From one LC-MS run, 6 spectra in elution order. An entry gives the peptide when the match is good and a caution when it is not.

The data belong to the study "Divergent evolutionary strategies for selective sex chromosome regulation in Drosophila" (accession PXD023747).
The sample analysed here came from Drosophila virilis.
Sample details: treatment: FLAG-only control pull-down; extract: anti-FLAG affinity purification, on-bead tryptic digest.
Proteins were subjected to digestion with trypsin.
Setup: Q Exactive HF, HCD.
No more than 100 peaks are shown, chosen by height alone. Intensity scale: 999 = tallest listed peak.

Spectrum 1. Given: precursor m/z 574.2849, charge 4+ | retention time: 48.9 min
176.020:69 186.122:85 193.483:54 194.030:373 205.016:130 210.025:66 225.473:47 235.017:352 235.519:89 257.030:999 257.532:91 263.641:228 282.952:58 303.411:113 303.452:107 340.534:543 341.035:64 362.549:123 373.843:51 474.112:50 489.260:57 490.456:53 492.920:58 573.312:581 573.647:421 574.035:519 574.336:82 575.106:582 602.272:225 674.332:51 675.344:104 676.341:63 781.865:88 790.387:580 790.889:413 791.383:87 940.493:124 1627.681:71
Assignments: 489.26 -> y3 +WQR; 675.34 -> y4 +W; 940.49 -> y6 +HK; 790.39 -> y11 2+; 186.12 -> b2 +GK; 602.27 -> b6; 781.87 -> y11-NH3 2+; 790.89 -> y11 2+ M+1; 791.38 -> y11 2+ M+2
Proposed peptide: GKGNNMIPNQHYHKWWQR (probable)

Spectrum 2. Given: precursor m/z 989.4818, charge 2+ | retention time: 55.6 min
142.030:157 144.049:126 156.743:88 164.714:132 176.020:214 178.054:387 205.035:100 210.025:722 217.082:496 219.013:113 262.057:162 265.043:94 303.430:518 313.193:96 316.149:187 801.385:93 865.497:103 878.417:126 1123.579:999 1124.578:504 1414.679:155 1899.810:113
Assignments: 1123.58 -> y10; 1414.68 -> y12 +YQ; 217.08 -> b2 +SE; 316.15 -> b3 +V; 1124.58 -> y10 M+1
Proposed peptide: SEVFTYQPEADNTLHVK (probable)

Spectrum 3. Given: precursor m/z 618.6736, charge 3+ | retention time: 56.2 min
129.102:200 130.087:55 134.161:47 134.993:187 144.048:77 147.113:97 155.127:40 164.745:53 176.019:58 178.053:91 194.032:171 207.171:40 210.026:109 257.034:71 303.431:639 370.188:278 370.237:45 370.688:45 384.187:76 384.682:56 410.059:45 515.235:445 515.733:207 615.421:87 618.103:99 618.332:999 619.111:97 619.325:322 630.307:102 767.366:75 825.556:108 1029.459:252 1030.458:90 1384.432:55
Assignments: 147.11 -> y1 +K; 615.42 -> y6; 825.56 -> y8 +PI; 630.31 -> b4; 767.37 -> b5 +H; 384.19 -> b5 2+; 1029.46 -> b7 +FD; 515.24 -> b7 2+; 129.10 -> y1-H2O; 130.09 -> y1-NH3; 515.73 -> b7 2+ M+1; 1030.46 -> b7 M+1
Proposed peptide: FRYYHFDPIKGAIVK (probable)

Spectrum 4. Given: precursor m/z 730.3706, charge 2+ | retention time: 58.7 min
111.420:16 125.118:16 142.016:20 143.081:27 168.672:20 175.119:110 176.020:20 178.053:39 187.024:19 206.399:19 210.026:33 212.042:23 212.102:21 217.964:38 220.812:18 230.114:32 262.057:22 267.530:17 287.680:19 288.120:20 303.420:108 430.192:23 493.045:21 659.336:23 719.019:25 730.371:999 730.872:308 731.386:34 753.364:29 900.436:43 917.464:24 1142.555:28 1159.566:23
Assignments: 175.12 -> y1 +R; 917.46 -> y6; 659.34 -> y10 2+; 143.08 -> b2 +AA; 230.11 -> b3 +S; 430.19 -> b5 +AE; 753.36 -> y5-NH3; 900.44 -> y6-NH3; 1142.56 -> y8-NH3; 212.10 -> b3-H2O; 730.37 -> prec 2+; 288.12 -> int SAE; 730.87 -> prec 2+ M+1
Proposed peptide: AASAEIFEFYRR (probable)

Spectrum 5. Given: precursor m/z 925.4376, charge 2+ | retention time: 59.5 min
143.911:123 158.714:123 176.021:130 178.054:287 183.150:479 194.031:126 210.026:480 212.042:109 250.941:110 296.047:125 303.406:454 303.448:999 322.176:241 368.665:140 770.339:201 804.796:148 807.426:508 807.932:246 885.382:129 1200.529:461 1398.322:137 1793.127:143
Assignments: 770.34 -> y8; 885.38 -> y9 +D; 1200.53 -> y12 +DSL; 322.18 -> b3 +[Gln->pyro-Glu]-QLP
Proposed peptide: [Gln->pyro-Glu]-QLPISQDSLDSSSSSSTK (possible)

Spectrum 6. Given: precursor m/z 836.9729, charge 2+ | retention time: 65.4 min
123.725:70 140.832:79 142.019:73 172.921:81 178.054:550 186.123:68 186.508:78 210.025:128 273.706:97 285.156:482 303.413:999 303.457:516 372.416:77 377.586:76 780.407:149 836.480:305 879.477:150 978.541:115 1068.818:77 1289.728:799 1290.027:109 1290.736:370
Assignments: 780.41 -> y8; 879.48 -> y9 +V; 978.54 -> y10 +V; 1289.73 -> y13 +PTL; 285.16 -> b3 +GLN; 1290.74 -> y13 M+1
Proposed peptide: GLNVPTLVVGGGGYTLR (probable)